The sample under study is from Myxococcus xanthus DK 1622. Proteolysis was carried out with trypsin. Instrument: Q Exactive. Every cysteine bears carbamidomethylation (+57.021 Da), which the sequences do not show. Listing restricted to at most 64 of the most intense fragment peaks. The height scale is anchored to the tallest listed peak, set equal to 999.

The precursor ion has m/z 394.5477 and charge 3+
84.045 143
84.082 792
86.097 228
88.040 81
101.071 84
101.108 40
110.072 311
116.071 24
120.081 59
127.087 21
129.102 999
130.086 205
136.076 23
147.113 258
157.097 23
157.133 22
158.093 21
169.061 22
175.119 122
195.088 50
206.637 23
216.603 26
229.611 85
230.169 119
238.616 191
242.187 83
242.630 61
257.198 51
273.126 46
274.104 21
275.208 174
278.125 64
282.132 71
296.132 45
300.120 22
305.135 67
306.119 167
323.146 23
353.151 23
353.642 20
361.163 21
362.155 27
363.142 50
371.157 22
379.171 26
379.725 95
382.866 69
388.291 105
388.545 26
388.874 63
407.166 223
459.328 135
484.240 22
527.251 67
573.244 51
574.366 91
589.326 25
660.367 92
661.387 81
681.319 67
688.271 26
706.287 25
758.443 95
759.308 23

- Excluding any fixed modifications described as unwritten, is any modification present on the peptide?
  The answer is no.

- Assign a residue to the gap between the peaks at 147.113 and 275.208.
  The gap comes to 128.095. The residue that fits is lysine (K), residue mass 128.095.

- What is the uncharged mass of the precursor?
  Using (m/z − 1.00728) × 3, the mass is 1180.621 Da.

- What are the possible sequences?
  QGHTPSDALKK [very high]

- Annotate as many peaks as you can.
  84.045	Imm-Q-NH3
84.082	Imm-K-NH3
86.097	Imm-L/I
88.040	Imm-D
101.071	a1+
101.108	Imm-K
110.072	Imm-H
129.102	y1-H2O+
130.086	y1-NH3+
147.113	y1+
158.093	a2+
169.061	b2-NH3+
195.088	int. GH
230.169	y4++
242.187	int. LK
257.198	y2-H2O+
274.104	int. SDA
275.208	y2+
296.132	b6-NH3++
300.120	int. PSD
305.135	b3-H2O+
306.119	b3-NH3+
323.146	b3+
353.151	b7-H2O++
353.642	b7-NH3++
362.155	b7++
371.157	int. PSDA
379.725	y7++
388.291	y3+
388.545	precursor-H2O+++
388.874	precursor-NH3+++
407.166	b4-NH3+
459.328	y4+
484.240	int. PSDAL
661.387	y6+
706.287	b7-NH3+
758.443	y7+

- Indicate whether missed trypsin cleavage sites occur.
  1, after K10.